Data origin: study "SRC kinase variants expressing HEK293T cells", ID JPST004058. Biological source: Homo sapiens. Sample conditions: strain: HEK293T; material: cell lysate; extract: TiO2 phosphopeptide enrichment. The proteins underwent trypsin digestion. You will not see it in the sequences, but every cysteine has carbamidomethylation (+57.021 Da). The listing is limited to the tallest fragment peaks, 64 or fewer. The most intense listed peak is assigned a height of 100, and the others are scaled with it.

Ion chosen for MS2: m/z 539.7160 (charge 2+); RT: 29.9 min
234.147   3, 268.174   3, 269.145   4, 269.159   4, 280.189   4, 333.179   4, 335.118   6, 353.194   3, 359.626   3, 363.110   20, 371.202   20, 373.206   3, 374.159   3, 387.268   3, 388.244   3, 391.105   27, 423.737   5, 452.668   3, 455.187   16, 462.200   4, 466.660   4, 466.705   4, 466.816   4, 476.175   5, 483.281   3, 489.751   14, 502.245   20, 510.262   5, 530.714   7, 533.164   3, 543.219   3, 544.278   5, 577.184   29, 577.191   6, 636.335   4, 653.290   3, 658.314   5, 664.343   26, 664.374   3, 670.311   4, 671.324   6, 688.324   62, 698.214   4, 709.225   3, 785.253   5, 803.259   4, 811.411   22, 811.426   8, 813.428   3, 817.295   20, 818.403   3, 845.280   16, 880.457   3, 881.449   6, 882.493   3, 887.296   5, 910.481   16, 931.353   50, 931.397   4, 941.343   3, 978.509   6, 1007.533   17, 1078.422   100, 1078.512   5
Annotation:
* 234.147 = y(2) +SK
* 371.202 = y(3) +H
* 502.245 = y(4) +M
* 688.324 = y(5) +W
* 931.353 = y(6) +Y(+79.97)
* 391.105 = b(2) +FY(+79.97)
* 577.184 = b(3) +W
* 845.280 = b(5) +MH
* 466.660 = b(6)++ +S
* 353.194 = y(3)-H2O
* 670.311 = y(5)-H2O
* 363.110 = a(2)
* 530.714 = precursor-H2O++
* 1078.422 = precursor
* 455.187 = int. WMH
* 698.214 = int. Y(+79.97)WMH
Peptide candidates: {"FY(+79.97)WMHSK": "very strong"}
Modifications: phosphorylation on Y2
Chemical formula: C49H64N11O13PS
Calculated mass: 1077.4143 Da
Precursor error: +2.9 ppm
Share of listed intensity explained: 57%
Cleavages seen: 6 of 6
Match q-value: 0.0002
From protein: Snurportin-1 (SNUPN, O95149)
Position in protein: 205-211
Protein's organism: Homo sapiens
Residues whose order the peaks leave open: none